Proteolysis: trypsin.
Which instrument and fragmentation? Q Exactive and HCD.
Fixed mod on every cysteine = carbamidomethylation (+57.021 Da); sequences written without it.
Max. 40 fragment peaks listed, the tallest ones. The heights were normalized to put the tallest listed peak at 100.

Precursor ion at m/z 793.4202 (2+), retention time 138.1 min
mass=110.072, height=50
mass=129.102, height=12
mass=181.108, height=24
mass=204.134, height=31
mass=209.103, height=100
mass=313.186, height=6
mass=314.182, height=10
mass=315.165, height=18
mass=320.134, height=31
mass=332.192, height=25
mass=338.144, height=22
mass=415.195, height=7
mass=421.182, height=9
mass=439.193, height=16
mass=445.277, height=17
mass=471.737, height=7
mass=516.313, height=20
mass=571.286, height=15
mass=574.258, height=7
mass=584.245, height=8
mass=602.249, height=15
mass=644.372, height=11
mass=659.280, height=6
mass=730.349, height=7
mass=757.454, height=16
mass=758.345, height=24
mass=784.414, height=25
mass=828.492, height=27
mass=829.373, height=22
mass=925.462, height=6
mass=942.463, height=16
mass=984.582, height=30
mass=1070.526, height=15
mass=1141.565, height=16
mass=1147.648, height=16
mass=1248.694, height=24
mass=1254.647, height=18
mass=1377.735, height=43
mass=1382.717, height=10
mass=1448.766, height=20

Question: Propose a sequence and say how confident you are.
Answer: HAETYGVALQALQGK - confident

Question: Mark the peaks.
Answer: {"110.072": "H immonium", "129.102": "y1-H2O", "181.108": "a2", "204.134": "y2", "209.103": "b2", "313.186": "int ALQ", "314.182": "y3-H2O", "315.165": "y3-NH3", "320.134": "b3-H2O", "332.192": "y3", "338.144": "b3", "415.195": "b8²⁺", "421.182": "b4-H2O", "439.193": "b4", "445.277": "y4", "471.737": "b9²⁺", "516.313": "y5", "571.286": "b11²⁺", "584.245": "b5-H2O", "644.372": "y6", "659.280": "b6", "730.349": "a7", "757.454": "y7", "758.345": "b7", "784.414": "prec-H2O²⁺", "828.492": "y8", "942.463": "b9", "984.582": "y10", "1070.526": "b10", "1141.565": "b11", "1147.648": "y11", "1248.694": "y12", "1254.647": "b12", "1377.735": "y13", "1448.766": "y14"}

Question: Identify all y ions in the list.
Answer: y2, y3, y4, y5, y6, y7, y8, y10, y11, y12, y13 and y14.

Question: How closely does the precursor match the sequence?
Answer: The deviation from the calculated m/z of 793.4203 is -0.1 ppm.

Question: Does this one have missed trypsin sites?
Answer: There are none.